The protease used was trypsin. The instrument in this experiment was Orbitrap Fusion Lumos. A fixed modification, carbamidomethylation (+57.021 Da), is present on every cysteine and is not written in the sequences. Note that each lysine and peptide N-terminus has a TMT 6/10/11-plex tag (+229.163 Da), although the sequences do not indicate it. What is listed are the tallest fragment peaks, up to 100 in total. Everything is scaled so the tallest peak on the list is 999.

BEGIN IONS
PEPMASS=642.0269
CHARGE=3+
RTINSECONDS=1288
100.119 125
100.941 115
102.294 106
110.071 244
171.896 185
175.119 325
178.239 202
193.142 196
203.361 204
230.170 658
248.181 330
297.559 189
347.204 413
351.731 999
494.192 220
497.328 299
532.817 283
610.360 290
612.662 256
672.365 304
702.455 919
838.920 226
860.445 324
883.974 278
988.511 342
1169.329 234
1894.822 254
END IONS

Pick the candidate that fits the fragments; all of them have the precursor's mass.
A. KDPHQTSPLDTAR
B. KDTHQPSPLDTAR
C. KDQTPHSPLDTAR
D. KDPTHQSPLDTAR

Option A. The b and y ion matches total 8 for A, 5 for B, 5 for C and 5 for D.

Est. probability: 99%
Fragment ions:
imm(H)	110.071
y1	175.119
tag ion	230.170
y3	347.204
b2^2	351.731
b5^2	532.817
y6	672.365
b2	702.455
y8	860.445
y9	988.511